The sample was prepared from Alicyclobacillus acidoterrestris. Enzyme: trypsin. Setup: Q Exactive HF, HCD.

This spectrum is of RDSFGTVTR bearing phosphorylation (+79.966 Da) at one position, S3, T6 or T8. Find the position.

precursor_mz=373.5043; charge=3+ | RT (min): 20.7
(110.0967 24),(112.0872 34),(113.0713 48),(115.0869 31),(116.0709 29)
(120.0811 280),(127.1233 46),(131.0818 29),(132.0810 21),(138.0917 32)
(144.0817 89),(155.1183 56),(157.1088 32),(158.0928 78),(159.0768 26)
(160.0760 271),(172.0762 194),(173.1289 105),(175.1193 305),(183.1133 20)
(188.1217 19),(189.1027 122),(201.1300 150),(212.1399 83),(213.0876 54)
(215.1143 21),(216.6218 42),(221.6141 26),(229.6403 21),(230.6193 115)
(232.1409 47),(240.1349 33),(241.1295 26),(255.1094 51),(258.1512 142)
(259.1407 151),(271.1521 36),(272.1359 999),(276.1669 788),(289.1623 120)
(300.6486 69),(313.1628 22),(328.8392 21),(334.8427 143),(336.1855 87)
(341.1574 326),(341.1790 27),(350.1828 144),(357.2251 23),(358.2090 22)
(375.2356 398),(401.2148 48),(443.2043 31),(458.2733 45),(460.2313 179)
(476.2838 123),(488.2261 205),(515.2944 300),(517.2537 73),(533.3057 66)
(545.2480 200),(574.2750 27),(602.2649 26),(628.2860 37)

The answer is S3, corresponding to RDS(+79.97)FGTVTR. Localization to S3 is in line with y4 at 476.2838 and y5 at 533.3057; localization to T6 is not. The evidence from y2 at 276.1669, y3 at 375.2356 and y4 at 476.2838 fits S3 and not T8.

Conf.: secure
What each peak is: 175.1193 y1 | 276.1669 y2 | 375.2356 y3 | 188.1217 y3++ | 476.2838 y4 | 533.3057 y5 | 272.1359 b2 | 157.1088 y1-H2O | 158.0928 y1-NH3 | 259.1407 y2-NH3 | 357.2251 y3-H2O | 358.2090 y3-NH3 | 458.2733 y4-H2O | 229.6403 y4-H2O++ | 515.2944 y5-H2O | 255.1094 b2-NH3 | 341.1574 b3-H3PO4 | 488.2261 b4-H3PO4 | 545.2480 b5-H3PO4 | 131.0818 int GT-CO | 159.0768 int GT | 112.0872 imm. R-NH3 | 120.0811 imm. F